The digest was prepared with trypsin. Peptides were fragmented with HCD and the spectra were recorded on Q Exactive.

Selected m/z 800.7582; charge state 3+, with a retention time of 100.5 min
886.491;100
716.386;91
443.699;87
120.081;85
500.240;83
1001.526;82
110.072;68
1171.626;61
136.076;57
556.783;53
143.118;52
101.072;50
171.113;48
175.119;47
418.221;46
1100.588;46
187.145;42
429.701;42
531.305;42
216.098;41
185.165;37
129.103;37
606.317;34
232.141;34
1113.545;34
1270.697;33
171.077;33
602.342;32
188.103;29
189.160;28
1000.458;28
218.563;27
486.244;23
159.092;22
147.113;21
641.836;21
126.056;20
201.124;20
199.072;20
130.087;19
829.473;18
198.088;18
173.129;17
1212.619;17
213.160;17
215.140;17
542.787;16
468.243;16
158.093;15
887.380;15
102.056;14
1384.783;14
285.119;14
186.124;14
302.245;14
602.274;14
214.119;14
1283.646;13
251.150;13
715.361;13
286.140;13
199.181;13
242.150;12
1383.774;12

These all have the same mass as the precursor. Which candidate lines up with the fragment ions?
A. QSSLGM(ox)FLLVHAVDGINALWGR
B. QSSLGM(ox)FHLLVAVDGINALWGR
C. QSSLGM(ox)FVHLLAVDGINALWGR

QSSLGM(ox)FHLLVAVDGINALWGR, candidate B. Matched ions (b and y): 12 for A, 14 for B and 12 for C.

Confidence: 99%
Peak labels: y1+ = 175.119; y2+ = 232.141; y3+ = 418.221; y4+ = 531.305; y5+ = 602.342; y6+ = 716.386; y7+ = 829.473; y8+ = 886.491; y9+ = 1001.526; y10+ = 1100.588; y11+ = 1171.626; y12+ = 1270.697; y13+ = 1383.774; b2+ = 216.098; y1-NH3+ = 158.093; b2-H2O+ = 198.088; b2-NH3+ = 199.072; b3-H2O+ = 285.119; b8-NH3+ = 887.380; b8-H2O++ = 443.699; b9-NH3+ = 1000.458; b9-H2O++ = 500.240; b10-NH3+ = 1113.545; b10-H2O++ = 556.783; b11-NH3+ = 1212.619; b11-H2O++ = 606.317; b12-NH3+ = 1283.646; b12-H2O++ = 641.836; a1+ = 101.072; a2+ = 188.103; LG-CO internal = 143.118; LG internal = 171.113; SL-CO internal = 173.129; LV-CO internal = 185.165; SL internal = 201.124; LV internal = 213.160; HL internal = 251.150; AVD internal = 286.140; H immonium = 110.072; F immonium = 120.081; W immonium = 159.092; y13+ iso1 = 1384.783